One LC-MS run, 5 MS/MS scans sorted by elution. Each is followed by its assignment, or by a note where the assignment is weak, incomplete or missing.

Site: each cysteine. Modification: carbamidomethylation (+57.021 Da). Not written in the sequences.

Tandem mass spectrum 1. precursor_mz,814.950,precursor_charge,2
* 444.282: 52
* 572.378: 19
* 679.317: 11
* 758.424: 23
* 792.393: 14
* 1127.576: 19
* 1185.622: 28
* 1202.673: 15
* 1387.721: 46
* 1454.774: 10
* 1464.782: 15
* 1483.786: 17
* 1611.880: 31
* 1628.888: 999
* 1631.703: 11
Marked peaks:
m/z 444.282: y4
m/z 572.378: y5
m/z 1202.673: y10
m/z 1387.721: y12
m/z 679.317: b6
m/z 792.393: b7
m/z 1185.622: b10
m/z 1464.782: b13-H2O
m/z 1628.888: parent
Proposed sequence: IQNAHDLQHKPSIK
Match probability: 90%
Could also be: none
Chemical formula: C71H117N23O21; Theoretical neutral mass: 1627.8794 Da; Protein's organism: Flavobacterium johnsoniae; Order not shown by the fragments: I1-Q2, N3-A4, H5-D6, Q8-H9, P11-K14

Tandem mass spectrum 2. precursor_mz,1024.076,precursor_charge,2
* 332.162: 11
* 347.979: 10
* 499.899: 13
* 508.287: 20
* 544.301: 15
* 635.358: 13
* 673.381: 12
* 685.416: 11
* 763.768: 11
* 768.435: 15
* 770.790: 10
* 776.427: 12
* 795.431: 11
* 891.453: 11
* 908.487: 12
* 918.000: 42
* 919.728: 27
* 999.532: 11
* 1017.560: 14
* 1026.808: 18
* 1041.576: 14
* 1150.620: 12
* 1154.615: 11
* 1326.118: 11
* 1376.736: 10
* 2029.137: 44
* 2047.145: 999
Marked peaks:
m/z 908.487: y7
m/z 1150.620: y9
m/z 918.000: y16(2+)
m/z 776.427: y6-H2O
m/z 891.453: y7-NH3
m/z 2047.145: parent
Proposed sequence: LVGSSVQLIEINKEVYQK
Match probability: 60%
Could also be: something else (prob. 40%)

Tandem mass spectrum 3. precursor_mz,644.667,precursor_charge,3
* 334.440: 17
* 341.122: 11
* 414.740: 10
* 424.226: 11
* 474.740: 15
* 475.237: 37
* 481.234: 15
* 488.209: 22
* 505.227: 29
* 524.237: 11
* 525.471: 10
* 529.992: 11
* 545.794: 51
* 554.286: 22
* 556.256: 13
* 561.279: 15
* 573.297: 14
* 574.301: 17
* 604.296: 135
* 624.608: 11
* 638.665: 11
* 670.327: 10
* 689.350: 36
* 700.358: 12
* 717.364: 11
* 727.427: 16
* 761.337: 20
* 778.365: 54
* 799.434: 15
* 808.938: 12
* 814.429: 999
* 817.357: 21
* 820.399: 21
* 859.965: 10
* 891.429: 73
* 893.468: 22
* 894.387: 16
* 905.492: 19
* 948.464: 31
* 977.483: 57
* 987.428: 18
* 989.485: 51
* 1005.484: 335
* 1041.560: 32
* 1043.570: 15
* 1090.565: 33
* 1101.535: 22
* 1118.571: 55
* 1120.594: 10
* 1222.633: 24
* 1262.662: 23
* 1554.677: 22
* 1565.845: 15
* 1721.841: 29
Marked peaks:
m/z 505.227: y4
m/z 604.296: y5
m/z 814.429: y7
m/z 1041.560: y10
m/z 778.365: b7
m/z 948.464: b9
m/z 474.740: b9(2+)
m/z 1005.484: b10
m/z 1118.571: b11
m/z 700.358: y6-NH3
m/z 799.434: y15-H2O(2+)
m/z 556.256: b5-H2O
m/z 761.337: b7-NH3
m/z 1101.535: b11-NH3
m/z 638.665: parent-H2O(3+)
m/z 554.286: int. PIVDE
Proposed sequence: NAMKEFGIGGIPIVDENK
Match probability: 90%
Could also be: none
Chemical formula: C85H138N22O27S; Theoretical neutral mass: 1930.9822 Da; Protein's organism: Flavobacterium johnsoniae; Order not shown by the fragments: N1-G7, P12-I13, D15-K18

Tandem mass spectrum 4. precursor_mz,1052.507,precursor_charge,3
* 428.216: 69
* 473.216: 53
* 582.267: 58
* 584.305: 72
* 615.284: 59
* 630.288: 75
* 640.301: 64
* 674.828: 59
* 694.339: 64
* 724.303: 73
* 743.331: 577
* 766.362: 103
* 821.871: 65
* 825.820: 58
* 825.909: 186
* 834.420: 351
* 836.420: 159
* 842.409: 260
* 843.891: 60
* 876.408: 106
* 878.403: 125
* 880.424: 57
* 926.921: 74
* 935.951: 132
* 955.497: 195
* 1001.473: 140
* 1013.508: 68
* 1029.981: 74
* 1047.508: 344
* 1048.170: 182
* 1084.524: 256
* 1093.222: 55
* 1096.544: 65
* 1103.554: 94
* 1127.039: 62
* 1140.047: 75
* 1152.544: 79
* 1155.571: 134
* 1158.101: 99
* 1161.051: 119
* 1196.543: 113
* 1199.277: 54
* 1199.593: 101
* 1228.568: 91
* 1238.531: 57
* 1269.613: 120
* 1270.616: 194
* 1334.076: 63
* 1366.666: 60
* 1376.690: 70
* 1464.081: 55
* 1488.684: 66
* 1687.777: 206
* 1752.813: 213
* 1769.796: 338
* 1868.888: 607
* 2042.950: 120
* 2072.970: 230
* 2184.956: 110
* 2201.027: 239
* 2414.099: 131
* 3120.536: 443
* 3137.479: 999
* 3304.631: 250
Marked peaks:
m/z 743.331: y6
m/z 842.409: y7
m/z 955.497: y8
m/z 1084.524: y9
m/z 1155.571: y10
m/z 1269.613: y11
m/z 834.420: y15(2+)
m/z 2042.950: y18
m/z 694.339: b7
m/z 836.420: b9
m/z 1488.684: b14
m/z 2201.027: b21
m/z 825.909: y15-NH3(2+)
m/z 1769.796: b17-H2O
m/z 1868.888: b18-H2O
m/z 428.216: int. NAEL
m/z 473.216: int. NFNP
m/z 584.305: int. PTTVNA
Proposed sequence: IGYTGTTAAYNNFNPTTVNAELVNGFDYK
Match probability: 90%
Could also be: none
Chemical formula: C142H207N35O47; Theoretical neutral mass: 3154.4884 Da; Protein's organism: Flavobacterium johnsoniae; Order not shown by the fragments: I1-T7, Y10-N11, N12-N14, P15-V18, N24-K29

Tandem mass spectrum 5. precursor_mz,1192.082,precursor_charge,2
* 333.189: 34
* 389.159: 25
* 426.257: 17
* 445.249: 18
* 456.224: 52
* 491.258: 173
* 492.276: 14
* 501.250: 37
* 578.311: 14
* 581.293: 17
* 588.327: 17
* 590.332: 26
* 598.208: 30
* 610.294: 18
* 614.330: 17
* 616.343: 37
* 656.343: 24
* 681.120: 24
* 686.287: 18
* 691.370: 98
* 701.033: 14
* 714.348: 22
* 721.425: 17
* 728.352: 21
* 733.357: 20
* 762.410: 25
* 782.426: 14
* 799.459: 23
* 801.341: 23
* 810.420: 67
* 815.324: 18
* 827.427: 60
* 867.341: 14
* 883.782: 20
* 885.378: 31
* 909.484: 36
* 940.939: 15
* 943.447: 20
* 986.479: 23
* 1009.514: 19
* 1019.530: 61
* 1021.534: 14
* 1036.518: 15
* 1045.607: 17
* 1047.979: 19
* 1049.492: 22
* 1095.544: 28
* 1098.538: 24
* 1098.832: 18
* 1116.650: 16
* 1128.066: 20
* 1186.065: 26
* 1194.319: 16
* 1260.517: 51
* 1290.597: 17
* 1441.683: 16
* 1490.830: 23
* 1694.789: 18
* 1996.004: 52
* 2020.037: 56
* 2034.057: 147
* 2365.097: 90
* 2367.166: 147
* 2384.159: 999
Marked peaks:
m/z 333.189: y3
m/z 491.258: y5
m/z 590.332: y6
m/z 691.370: y7
m/z 762.410: y8
m/z 909.484: y9
m/z 1095.544: y11
m/z 1441.683: y14
m/z 1996.004: y19
m/z 501.250: b6
m/z 614.330: b7
m/z 810.420: b9-NH3
Proposed sequence: GGMAAILNVDTNMADFATVSATGR
Match probability: 90%
Could also be: none
Chemical formula: C99H163N29O35S2; Theoretical neutral mass: 2382.1308 Da; Protein's organism: Flavobacterium johnsoniae; Order not shown by the fragments: G1-A5, N8-D10, T11-M13, A14-D15, S20-A21, T22-R24

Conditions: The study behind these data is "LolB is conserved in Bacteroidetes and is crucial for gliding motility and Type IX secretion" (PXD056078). Biological source: Flavobacterium johnsoniae. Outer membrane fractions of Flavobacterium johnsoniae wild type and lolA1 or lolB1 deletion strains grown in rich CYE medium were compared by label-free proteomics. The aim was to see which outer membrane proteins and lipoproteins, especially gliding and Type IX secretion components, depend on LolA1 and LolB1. Digestion was done with trypsin. Measurements were performed with timsTOF Pro as the instrument.